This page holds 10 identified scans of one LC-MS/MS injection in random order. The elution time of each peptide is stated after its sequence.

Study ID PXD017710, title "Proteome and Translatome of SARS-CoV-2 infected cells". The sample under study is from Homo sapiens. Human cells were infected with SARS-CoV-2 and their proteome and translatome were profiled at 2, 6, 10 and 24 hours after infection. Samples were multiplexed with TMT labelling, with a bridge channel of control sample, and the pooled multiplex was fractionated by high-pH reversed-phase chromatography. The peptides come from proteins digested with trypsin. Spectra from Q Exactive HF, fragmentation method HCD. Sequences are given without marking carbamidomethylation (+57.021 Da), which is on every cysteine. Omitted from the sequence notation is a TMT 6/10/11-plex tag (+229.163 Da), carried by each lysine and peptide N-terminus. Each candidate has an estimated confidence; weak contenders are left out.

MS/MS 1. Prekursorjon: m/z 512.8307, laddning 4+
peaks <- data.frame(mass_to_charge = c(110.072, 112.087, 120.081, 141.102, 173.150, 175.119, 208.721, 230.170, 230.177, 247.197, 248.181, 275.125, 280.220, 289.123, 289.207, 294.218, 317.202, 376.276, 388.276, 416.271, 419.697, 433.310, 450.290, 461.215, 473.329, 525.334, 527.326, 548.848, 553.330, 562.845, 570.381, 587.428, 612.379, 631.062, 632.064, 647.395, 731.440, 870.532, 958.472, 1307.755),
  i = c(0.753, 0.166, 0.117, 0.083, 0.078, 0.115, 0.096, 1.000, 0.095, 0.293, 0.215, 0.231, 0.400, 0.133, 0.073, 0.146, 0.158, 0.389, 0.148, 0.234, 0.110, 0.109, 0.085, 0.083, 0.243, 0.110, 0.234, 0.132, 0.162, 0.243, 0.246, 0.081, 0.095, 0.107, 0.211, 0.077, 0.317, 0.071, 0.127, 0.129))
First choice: KPASGPGAVVRPPK
Chance of being right: 99%
Annotation:
mz,ion
112.087,imm R-NH3
230.170,intact tag
294.218,b1++
376.276,y1
450.290,b5++
473.329,y2
527.326,b7++
562.845,b8++
570.381,y3
587.428,b1
612.379,b9++
647.395,y11++
731.440,y13++
RT (min): 37.7

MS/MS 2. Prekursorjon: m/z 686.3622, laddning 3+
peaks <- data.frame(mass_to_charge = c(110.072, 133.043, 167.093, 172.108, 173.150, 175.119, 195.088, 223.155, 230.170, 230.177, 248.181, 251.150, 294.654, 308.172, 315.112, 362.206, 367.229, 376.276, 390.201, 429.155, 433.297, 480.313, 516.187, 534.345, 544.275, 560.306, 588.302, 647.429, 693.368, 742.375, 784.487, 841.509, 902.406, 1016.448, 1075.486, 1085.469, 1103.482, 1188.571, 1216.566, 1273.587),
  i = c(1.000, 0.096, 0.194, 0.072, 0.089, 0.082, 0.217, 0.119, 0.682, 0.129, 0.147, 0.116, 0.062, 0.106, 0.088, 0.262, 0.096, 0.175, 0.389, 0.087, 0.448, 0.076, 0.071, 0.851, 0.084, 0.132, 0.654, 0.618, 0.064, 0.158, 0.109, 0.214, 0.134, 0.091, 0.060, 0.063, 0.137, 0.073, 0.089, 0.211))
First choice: CPTPGCNSLGHLTGK
Chance of being right: 99%
Annotation:
mz,ion
110.072,imm H
133.043,imm C(cam)
167.093,internal-GH-CO
195.088,internal-GH
223.155,internal-HL-CO
230.170,intact tag
251.150,internal-HL
308.172,internal-LGH
315.112,internal-PGC
362.206,a1
376.276,y1
390.201,b1
429.155,internal-PGCN
433.297,y2
516.187,internal-PGCNS
534.345,y3
560.306,a3
588.302,b3
647.429,y4
742.375,b5
784.487,y5
841.509,y6
902.406,b6
1016.448,b7
1075.486,a8
1085.469,b8-H2O
1103.482,b8
1188.571,a9
1216.566,b9
1273.587,b10
RT (min): 49.7

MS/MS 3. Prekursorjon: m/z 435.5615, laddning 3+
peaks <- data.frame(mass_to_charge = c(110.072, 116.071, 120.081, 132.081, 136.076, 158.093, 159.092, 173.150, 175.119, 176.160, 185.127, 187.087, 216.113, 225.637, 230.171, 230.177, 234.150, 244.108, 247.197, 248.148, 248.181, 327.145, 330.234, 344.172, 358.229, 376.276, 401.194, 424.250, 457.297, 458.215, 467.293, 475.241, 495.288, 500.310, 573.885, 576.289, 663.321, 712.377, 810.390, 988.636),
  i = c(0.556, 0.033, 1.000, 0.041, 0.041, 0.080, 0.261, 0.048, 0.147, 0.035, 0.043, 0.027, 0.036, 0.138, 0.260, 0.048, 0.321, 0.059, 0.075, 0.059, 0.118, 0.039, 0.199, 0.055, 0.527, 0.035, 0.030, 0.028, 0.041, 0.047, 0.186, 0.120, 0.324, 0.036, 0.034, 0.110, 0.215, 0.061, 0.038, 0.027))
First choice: QHFSTGGWR
Chance of being right: 99%
Annotation:
mz,ion
110.072,imm H
120.081,imm F
158.093,y1-NH3
159.092,imm W
175.119,y1
216.113,internal-GW-CO
230.171,intact tag
244.108,internal-GW
248.148,b2++
330.234,a1
344.172,y2-NH3
358.229,b1
401.194,y3-NH3
458.215,y4-NH3
467.293,a2
475.241,y4
495.288,b2
576.289,y5
663.321,y6
810.390,y7
RT (min): 25.7

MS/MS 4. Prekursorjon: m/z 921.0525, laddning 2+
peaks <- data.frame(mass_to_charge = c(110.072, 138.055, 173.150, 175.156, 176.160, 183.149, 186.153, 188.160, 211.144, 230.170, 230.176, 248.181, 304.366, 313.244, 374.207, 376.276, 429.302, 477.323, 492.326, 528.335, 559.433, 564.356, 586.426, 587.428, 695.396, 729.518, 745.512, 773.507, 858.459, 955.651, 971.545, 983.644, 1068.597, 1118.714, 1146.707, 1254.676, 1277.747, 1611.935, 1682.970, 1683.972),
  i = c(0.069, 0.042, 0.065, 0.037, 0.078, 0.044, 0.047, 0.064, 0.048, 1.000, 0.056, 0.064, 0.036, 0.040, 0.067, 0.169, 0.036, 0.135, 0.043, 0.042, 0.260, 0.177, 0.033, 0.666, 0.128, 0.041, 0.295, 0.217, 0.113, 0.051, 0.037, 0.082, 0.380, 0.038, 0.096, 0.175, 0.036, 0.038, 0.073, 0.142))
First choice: KWPLYMSTK
Chance of being right: 99%
Annotation:
mz,ion
183.149,internal-PL-CO
211.144,internal-PL
230.170,intact tag
374.207,internal-PLY
376.276,y1
477.323,y2
492.326,b4++
559.433,a1
564.356,y3
587.428,b1
695.396,y4
745.512,a2
773.507,b2
858.459,y5
955.651,a4
971.545,y6
983.644,b4
1068.597,y7
1118.714,a5
1146.707,b5
1254.676,y8
1277.747,b6
RT (min): 81.0

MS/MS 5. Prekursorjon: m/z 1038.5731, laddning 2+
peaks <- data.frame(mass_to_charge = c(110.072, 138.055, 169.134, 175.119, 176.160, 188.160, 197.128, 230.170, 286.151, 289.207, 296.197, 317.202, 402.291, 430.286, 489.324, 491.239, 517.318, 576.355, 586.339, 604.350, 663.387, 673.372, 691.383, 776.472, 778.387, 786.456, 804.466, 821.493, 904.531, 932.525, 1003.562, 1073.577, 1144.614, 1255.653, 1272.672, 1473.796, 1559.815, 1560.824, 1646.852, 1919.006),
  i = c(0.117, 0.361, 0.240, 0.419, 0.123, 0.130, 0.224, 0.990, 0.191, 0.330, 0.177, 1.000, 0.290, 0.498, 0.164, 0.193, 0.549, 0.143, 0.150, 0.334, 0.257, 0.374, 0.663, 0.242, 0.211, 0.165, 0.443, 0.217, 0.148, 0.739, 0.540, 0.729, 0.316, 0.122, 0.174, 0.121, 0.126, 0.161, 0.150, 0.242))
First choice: SLSSSLQAPVVSTVGMQR
Chance of being right: 99%
Annotation:
mz,ion
169.134,internal-PV-CO
175.119,y1
197.128,internal-PV
230.170,intact tag
286.151,y2-NH3
289.207,a1
296.197,internal-PVV
317.202,b1
402.291,a2
430.286,b2
489.324,a3
491.239,y4
517.318,b3
576.355,a4
586.339,b4-H2O
604.350,b4
663.387,a5
673.372,b5-H2O
691.383,b5
776.472,a6
778.387,y7
786.456,b6-H2O
804.466,b6
904.531,a7
932.525,b7
1003.562,b8
1073.577,y10
1144.614,y11
1255.653,y12-NH3
1272.672,y12
1559.815,y15
1560.824,y15 iso1
1646.852,y16
RT (min): 87.3

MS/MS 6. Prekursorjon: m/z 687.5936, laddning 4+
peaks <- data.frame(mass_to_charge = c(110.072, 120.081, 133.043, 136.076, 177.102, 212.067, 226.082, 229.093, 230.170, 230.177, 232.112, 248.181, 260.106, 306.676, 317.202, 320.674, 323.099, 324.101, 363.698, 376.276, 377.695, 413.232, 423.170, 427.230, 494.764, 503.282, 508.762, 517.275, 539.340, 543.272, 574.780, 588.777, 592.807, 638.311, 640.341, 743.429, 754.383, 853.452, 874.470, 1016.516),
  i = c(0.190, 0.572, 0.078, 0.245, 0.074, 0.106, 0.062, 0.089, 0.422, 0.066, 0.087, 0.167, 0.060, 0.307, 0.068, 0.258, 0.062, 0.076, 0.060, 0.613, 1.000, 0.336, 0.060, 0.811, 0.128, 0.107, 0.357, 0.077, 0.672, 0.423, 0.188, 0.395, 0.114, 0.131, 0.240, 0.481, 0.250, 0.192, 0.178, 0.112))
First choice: SWHNVYCVINNQEMGFYK
Chance of being right: 99%
Annotation:
mz,ion
110.072,imm H
120.081,imm F
133.043,imm C(cam)
136.076,imm Y
229.093,internal-NN
230.170,intact tag
232.112,internal-CV-CO
260.106,internal-CV
317.202,b1
320.674,b3++
324.101,internal-YC
376.276,y1
377.695,b4++
423.170,internal-VYC
427.230,b5++
503.282,b2
508.762,b6++
539.340,y2
588.777,b7++
638.311,b8++
640.341,b3
743.429,y4
754.383,b4
853.452,b5
874.470,y5
1016.516,b6
RT (min): 102.7

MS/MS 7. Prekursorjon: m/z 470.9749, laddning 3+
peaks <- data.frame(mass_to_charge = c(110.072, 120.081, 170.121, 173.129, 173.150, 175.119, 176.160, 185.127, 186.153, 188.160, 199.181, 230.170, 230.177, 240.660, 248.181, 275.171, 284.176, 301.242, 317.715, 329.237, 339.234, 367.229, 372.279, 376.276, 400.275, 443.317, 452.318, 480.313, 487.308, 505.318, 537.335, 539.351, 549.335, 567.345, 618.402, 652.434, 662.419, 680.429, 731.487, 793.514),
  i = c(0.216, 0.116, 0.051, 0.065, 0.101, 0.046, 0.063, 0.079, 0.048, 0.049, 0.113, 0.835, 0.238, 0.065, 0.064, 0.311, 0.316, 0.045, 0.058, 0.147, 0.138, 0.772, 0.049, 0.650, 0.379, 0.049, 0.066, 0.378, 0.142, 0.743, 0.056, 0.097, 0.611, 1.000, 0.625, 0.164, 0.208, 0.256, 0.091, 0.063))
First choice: HLSIILEK
Chance of being right: 99%
Annotation:
mz,ion
110.072,imm H
230.170,intact tag
240.660,b2++
275.171,b3-H2O++
284.176,b3++
339.234,a1
367.229,b1
376.276,y1
452.318,a2
480.313,b2
487.308,y2-H2O
505.318,y2
539.351,a3
549.335,b3-H2O
567.345,b3
618.402,y3
652.434,a4
662.419,b4-H2O
680.429,b4
731.487,y4
793.514,b5
RT (min): 71.2

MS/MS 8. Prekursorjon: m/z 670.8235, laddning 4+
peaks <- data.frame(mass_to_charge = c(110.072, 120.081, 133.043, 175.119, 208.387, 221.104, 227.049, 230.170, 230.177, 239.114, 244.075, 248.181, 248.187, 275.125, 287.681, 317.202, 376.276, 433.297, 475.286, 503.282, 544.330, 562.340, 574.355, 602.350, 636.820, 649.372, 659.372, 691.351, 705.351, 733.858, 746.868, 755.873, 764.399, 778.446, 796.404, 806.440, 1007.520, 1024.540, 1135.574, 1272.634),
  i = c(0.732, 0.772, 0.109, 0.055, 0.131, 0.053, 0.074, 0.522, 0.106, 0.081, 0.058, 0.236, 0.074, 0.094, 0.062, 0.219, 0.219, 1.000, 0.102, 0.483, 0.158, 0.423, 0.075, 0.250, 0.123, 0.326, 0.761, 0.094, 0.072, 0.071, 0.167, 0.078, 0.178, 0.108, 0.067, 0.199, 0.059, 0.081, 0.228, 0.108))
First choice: SWVGFSGGQHHTVCM[+15.9949]DSEGK
Chance of being right: 99%
Annotation:
mz,ion
110.072,imm H
120.081,imm F
133.043,imm C(cam)
221.104,internal-HT-H2O
230.170,intact tag
239.114,internal-HT
275.125,internal-HH
317.202,b1
376.276,y1
433.297,y2
475.286,a2
503.282,b2
544.330,y3-H2O
562.340,y3
574.355,a3
602.350,b3
636.820,b10++
649.372,y4
659.372,b4
705.351,b11++
746.868,b12-H2O++
755.873,b12++
764.399,y5
778.446,a5
796.404,b13-H2O++
806.440,b5
1007.520,b8
1135.574,b9
1272.634,b10
RT (min): 45.0

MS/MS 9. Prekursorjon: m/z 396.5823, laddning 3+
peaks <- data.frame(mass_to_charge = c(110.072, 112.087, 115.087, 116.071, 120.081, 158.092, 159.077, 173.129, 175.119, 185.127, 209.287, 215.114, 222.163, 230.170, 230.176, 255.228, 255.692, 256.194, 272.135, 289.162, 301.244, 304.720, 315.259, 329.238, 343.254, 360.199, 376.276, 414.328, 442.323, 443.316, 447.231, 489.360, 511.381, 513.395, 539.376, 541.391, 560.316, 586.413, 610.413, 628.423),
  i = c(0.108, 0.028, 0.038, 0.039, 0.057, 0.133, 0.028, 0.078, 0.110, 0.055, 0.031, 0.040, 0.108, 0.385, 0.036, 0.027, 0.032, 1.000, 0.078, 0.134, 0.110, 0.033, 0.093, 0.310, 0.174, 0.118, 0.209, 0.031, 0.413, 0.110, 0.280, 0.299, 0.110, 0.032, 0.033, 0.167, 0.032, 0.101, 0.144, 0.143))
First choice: VLVSLSAGGR
Chance of being right: 99%
Annotation:
mz,ion
112.087,imm R-NH3
158.092,y1-NH3
159.077,internal-SA
175.119,y1
215.114,y2-NH3
230.170,intact tag
272.135,y3-NH3
289.162,y3
301.244,a1
329.238,b1
360.199,y4
414.328,a2
442.323,b2
447.231,y5
513.395,a3
541.391,b3
560.316,y6
610.413,b4-H2O
628.423,b4
RT (min): 64.9

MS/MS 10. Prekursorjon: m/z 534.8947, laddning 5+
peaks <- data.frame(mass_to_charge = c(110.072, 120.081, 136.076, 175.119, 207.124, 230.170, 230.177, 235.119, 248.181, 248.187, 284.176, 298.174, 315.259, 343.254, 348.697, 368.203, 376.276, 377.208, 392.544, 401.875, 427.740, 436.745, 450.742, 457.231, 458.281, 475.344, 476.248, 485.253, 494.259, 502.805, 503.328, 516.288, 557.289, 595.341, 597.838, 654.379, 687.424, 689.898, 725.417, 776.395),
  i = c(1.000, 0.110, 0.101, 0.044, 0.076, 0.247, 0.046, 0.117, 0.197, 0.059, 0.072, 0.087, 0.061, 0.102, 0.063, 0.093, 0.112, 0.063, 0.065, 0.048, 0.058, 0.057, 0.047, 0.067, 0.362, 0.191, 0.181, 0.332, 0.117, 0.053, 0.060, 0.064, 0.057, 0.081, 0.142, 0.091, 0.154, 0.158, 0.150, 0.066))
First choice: IDHTGFSPHAAIYSTRPDVK
Chance of being right: 99%
Annotation:
mz,ion
110.072,imm H
120.081,imm F
136.076,imm Y
207.124,internal-PH-CO
230.170,intact tag
235.119,internal-PH
298.174,b3++
315.259,a1
343.254,b1
348.697,b4++
368.203,b5-H2O++
376.276,y1
377.208,b5++
450.742,b6++
458.281,b2
475.344,y2
485.253,b7-H2O++
494.259,b7++
595.341,b3
597.838,y8++
654.379,y9++
687.424,y4
689.898,y10++
725.417,y11++
RT (min): 56.5